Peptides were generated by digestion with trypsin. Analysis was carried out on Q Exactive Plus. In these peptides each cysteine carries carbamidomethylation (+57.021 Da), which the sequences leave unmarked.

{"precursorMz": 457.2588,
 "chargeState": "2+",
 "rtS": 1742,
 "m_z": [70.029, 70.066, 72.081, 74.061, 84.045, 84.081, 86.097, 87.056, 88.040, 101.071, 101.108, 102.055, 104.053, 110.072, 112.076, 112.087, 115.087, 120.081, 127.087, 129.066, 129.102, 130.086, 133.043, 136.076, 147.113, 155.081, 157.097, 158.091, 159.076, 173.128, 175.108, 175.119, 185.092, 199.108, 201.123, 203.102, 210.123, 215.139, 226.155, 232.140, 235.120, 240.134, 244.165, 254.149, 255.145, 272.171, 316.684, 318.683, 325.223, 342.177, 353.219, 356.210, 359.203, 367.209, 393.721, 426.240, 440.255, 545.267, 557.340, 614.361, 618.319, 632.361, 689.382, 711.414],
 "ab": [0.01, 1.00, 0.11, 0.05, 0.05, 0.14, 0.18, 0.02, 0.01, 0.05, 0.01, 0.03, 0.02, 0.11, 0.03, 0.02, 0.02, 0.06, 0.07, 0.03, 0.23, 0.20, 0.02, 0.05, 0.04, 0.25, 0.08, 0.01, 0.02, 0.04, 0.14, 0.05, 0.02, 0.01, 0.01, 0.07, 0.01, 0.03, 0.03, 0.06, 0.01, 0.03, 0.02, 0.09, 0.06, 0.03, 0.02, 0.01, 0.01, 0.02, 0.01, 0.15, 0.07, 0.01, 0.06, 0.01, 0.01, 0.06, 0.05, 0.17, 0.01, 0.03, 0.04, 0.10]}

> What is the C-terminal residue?
Arginine (R).

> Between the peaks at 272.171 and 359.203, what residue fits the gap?
The residue matching the gap of 87.032 is serine (S), residue mass 87.032.

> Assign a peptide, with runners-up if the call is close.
{"TTPGVVSPR": "confident"}

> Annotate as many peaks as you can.
Imm-P at 70.07, Imm-V at 72.08, a1 at 74.06, Imm-R-17 at 112.09, int PG-28 at 127.09, int GV-28 at 129.10, int PG at 155.08, int GV at 157.10, y1-17 at 158.09, a2 at 175.11, y1 at 175.12, b2-18 at 185.09, int TP at 199.11, b2 at 203.10, int PGV at 254.15, y2-17 at 255.15, y2 at 272.17, y3-17 at 342.18, int PGVV at 353.22, y7^2 at 356.21, y3 at 359.20, y5 at 557.34, y6 at 614.36, y7 at 711.41

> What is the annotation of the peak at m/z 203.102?
The ion observed at m/z 203.102 is b2. It represents the first 2 residues (TT), charge 1+.

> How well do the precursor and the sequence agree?
The computed m/z is 457.2587; the error is therefore +0.2 ppm.

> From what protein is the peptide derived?
Putative WW-binding domain-containing protein (JEQ12_000823, A0A836AP73), residues 52 to 60; it is shared, with other genes numbering 1.